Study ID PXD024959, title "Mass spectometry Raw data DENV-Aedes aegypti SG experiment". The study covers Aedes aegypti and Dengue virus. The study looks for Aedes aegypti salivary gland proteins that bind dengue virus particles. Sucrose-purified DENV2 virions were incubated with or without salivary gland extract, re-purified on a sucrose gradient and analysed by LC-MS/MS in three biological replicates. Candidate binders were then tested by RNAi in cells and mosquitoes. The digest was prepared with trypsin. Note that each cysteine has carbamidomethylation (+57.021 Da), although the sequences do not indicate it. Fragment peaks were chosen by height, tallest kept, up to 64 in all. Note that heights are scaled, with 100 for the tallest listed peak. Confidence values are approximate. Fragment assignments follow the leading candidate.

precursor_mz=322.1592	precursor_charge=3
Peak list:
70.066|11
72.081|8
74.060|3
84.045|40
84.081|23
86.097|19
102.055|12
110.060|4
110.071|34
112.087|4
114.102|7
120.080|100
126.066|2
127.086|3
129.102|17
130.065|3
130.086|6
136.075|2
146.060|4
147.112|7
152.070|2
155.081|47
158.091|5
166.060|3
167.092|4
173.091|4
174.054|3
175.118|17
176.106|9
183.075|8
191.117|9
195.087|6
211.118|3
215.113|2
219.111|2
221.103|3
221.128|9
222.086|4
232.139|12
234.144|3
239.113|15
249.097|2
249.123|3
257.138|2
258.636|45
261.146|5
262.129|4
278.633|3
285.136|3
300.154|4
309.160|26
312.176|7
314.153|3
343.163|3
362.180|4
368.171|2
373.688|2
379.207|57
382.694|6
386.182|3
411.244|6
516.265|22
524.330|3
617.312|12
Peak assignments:
m/z 74.060: immonium T
m/z 84.045: immonium E-H2O
m/z 102.055: a1
m/z 110.071: immonium H
m/z 112.087: immonium R-NH3
m/z 120.080: immonium F
m/z 158.091: y1-NH3
m/z 173.091: a2
m/z 175.118: y1
m/z 183.075: b2-H2O
m/z 191.117: internal AF-CO
m/z 211.118: internal TH-CO
m/z 215.113: y2-NH3
m/z 219.111: internal AF
m/z 221.103: internal TH-H2O
m/z 221.128: internal FT-CO
m/z 232.139: y2
m/z 239.113: internal TH
m/z 249.123: internal FT
m/z 257.138: internal HF-CO
m/z 258.636: y4++
m/z 285.136: internal HF
m/z 300.154: y5-H2O++
m/z 309.160: y5++
m/z 362.180: y3-NH3
m/z 368.171: internal FTH-H2O
m/z 373.688: y6-H2O++
m/z 379.207: y3
m/z 382.694: y6++
m/z 386.182: internal FTH
m/z 516.265: y4
m/z 617.312: y5
Top hit: EAFTHFGR
Estimated confidence: near certain
Could also be: none found
Mods: none | Precursor mass error: -0.5 ppm | Bonds covered: 6 of 7 | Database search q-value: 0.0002 | From protein: Large ribosomal subunit protein eL18 (RpL18, Q1HR62) | Location: 148-155 | Neutral mass: 963.456 Da | Residues whose order the peaks leave open: E1-A2